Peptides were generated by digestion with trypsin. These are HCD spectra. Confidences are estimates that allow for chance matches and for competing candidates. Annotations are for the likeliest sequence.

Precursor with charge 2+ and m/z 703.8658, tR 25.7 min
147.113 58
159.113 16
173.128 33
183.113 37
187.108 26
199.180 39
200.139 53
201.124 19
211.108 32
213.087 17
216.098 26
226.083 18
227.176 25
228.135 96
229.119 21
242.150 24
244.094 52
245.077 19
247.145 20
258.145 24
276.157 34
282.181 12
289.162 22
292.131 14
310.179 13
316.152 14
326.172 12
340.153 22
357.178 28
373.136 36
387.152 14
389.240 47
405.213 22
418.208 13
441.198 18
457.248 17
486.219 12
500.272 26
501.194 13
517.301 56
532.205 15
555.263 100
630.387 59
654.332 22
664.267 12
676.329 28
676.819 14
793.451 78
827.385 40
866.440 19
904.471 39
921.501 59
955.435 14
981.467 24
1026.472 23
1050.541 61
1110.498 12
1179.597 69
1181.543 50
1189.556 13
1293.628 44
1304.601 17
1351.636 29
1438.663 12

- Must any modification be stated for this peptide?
  Modifications to report: none.

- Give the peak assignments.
  147.113 = y1 +K | 276.157 = y2 +E | 389.240 = y3 +L | 517.301 = y4 +Q | 630.387 = y5 +I | 793.451 = y6 +Y | 921.501 = y7 +Q | 1050.541 = y8 +E | 1179.597 = y9 +E | 1293.628 = y10 +N | 228.135 = b2 +IN | 357.178 = b3 +E | 486.219 = b4 +E | 258.145 = y2-H2O | 500.272 = y4-NH3 | 904.471 = y7-NH3 | 211.108 = b2-NH3 | 340.153 = b3-NH3 | 200.139 = a2 | 216.098 = int(NE-CO) | 226.083 = int(NE-H2O) | 242.150 = int(IQ) | 244.094 = int(NE) | 292.131 = int(QY) | 373.136 = int(NEE) | 387.152 = int(EEQ) | 405.213 = int(QYI) | 501.194 = int(NEEQ)

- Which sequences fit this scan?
    INEEQYIQLEK - almost certain, 99%